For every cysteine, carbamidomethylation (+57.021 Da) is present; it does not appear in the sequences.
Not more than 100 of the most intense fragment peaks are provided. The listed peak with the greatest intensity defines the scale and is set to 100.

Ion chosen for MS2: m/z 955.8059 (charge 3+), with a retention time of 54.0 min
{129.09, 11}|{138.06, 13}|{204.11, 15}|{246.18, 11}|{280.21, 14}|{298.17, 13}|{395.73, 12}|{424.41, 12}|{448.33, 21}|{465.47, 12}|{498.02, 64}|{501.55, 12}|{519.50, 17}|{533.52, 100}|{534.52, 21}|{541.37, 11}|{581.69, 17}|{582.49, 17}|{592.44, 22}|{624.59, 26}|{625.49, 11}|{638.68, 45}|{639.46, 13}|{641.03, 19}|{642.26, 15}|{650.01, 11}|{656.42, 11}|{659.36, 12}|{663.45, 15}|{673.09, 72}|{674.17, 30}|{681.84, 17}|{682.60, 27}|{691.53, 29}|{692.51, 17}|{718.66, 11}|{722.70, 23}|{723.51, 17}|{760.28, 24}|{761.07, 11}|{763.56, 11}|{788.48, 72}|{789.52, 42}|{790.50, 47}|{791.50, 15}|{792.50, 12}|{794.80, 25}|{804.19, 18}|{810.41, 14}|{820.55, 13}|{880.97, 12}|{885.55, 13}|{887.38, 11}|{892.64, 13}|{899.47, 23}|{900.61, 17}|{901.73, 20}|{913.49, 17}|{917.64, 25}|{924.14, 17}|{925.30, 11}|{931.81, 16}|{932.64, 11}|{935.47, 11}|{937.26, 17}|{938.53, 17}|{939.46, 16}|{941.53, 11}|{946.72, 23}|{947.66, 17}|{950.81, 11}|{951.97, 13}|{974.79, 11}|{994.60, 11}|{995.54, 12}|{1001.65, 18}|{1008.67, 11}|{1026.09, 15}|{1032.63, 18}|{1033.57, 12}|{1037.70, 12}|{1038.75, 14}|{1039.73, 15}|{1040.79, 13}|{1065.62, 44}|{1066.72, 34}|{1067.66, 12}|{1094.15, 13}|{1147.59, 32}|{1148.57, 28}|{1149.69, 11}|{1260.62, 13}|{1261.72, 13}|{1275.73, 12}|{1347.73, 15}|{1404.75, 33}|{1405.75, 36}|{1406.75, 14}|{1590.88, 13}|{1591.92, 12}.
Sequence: RLGQHVVGM(ox)APLSVGSLDDEPGGEAETK
Confidence: 0.99
Modified residues: oxidation on M9; Molecular formula: C120H197N35O44S; Calculated mass: 2864.3974 Da; Share of listed intensity explained: 45%; Cleavages seen: 13 of 27; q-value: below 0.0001; Order taken from the database: R1-H5, P11-L12, S13-V14, D19-E20, P21-E24, A25-K28
Assignments: b8++ at 424.41; y4 at 448.33; b9++ at 498.02; b10++ at 533.52; b5 at 592.44; b12++ at 638.68; b6 or y7 at 691.53; b14-H2O++ at 722.70; b15++ at 760.28; y8 at 788.48; y8 13C at 789.52; b7 at 790.50; b7 13C at 791.50; b18++ or y9 at 917.64; b9 at 994.60; y10 at 1032.63; y10 13C at 1033.57; a10 at 1037.70; y21++ at 1038.75; b20++ at 1039.73; b10 at 1065.62; b10 13C at 1066.72; y11 at 1147.59; y11 13C at 1148.57; y12 at 1260.62; b12 at 1275.73; y13 at 1347.73; y14 at 1404.75; y14 13C at 1405.75; y16 at 1590.88; y16 13C at 1591.92

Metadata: For digestion, trypsin was used. Analysis was carried out on Orbitrap Eclipse. Fragment masses are of low resolution, good to about 0.5 m/z.